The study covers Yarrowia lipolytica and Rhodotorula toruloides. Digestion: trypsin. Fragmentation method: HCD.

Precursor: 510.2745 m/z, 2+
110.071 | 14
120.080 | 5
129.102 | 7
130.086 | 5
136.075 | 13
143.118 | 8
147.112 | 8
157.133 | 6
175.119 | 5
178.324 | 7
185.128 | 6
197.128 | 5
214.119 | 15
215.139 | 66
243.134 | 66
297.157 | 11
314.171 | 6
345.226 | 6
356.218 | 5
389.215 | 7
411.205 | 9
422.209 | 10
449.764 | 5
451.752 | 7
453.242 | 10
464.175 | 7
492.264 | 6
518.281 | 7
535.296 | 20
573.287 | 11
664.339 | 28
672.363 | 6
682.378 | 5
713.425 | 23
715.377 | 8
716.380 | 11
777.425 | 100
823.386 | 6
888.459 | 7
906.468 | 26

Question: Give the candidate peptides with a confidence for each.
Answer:
  LELELM(+15.99)QK (0.99)

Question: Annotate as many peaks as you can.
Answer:
  129.102 y1-H2O
  130.086 y1-NH3
  147.112 y1
  215.139 a2
  243.134 b2
  356.218 b3
  389.215 y6²⁺
  422.209 y3
  535.296 y4
  664.339 y5
  713.425 y6-CH4SO
  777.425 y6
  888.459 y7-H2O
  906.468 y7

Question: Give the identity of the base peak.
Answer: Ion y6 is the peak at m/z 777.425: the last 6 residues (LELMQK), charge 1+.

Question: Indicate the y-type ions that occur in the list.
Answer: y1, y3, y4, y5, y6 and y7.